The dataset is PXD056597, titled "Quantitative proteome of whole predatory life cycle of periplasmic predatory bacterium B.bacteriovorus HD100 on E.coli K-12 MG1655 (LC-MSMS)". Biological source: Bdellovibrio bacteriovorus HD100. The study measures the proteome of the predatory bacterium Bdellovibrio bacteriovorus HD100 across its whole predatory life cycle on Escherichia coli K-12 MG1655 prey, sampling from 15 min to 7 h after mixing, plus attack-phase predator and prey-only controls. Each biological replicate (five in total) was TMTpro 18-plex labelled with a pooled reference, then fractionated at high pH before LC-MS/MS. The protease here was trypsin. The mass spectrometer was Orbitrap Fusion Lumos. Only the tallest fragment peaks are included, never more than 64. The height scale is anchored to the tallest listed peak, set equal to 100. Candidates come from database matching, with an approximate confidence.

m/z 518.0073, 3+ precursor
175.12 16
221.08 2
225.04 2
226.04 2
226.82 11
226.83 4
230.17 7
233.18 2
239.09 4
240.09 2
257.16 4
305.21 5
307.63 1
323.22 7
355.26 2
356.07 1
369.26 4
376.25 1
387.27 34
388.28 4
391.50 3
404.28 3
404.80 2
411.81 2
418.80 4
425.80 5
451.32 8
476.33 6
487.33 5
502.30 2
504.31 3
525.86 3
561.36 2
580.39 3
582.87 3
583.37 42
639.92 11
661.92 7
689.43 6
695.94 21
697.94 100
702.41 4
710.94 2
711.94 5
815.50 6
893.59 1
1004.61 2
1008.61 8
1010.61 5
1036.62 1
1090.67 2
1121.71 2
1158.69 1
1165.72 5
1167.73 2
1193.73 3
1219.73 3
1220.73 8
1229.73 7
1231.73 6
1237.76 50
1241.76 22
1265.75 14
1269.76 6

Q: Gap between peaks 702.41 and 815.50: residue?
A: Gap 113.09: leucine or isoleucine (L/I), residue mass 113.08.

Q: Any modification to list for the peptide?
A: Yes (a TMTpro tag on the N-terminus and a TMTpro tag on K1).

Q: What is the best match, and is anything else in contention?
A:
1. [+304.2071]-K[+304.2071]ITVDLVR - very high

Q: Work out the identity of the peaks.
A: 175.12 (y(1)), 257.16 (y(2)-NH3), 305.21 (intact tag), 369.26 (b(1) 2+), 387.27 (y(3)), 425.80 (b(2) 2+), 476.33 (b(3) 2+), 502.30 (y(4)), 525.86 (b(4) 2+), 583.37 (b(5) 2+), 639.92 (b(6) 2+), 702.41 (y(6)), 815.50 (y(7))